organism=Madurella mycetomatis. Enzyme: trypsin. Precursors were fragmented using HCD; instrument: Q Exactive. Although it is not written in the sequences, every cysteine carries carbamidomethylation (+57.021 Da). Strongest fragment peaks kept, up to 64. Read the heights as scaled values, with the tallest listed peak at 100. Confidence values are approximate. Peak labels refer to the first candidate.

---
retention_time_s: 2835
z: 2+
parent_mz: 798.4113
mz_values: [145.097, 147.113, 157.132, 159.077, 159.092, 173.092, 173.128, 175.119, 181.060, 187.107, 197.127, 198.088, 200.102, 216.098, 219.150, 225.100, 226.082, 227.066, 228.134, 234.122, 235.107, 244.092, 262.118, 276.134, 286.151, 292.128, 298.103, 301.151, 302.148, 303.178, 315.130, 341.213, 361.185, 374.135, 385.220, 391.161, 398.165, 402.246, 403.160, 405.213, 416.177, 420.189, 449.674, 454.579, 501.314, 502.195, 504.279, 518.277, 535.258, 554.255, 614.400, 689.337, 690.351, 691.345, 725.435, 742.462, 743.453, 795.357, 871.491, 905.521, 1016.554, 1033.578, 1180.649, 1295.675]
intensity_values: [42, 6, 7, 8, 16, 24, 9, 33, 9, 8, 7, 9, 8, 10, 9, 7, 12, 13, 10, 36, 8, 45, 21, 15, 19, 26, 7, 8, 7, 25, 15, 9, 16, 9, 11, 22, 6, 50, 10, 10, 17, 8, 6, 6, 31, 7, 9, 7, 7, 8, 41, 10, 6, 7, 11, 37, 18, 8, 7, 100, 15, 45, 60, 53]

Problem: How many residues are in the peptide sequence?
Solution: A total of 13 residues.

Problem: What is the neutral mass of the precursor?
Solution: The m/z less the proton mass (1.00728), all multiplied by 2, is 1594.808 Da.

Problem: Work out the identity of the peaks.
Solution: 145.097 [a2]; 173.092 [b2]; 175.119 [y1]; 200.102 [int. AQ]; 216.098 [int. QD-CO]; 228.134 [int. VQ]; 244.092 [int. QD]; 276.134 [int. FQ]; 286.151 [y2-NH3]; 292.128 [int. QY]; 301.151 [b3]; 303.178 [y2]; 315.130 [int. AQD]; 385.220 [y3-NH3]; 391.161 [int. QDF]; 398.165 [b4-H2O]; 402.246 [y3]; 405.213 [int. YQL]; 416.177 [b4]; 420.189 [int. QYQ]; 501.314 [y4]; 504.279 [int. YQLV]; 614.400 [y5]; 725.435 [y6-NH3]; 742.462 [y6]; 905.521 [y7]; 1016.554 [y8-NH3]; 1033.578 [y8]; 1180.649 [y9]; 1295.675 [y10]

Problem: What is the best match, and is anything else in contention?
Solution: TAQDFQYQLVVQR (confident, 99%)

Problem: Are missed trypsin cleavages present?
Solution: There are none.

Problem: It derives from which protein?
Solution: Vacuolar import and degradation protein 27 (MMYC01_207714, A0A175VVL8), residues 54 to 66.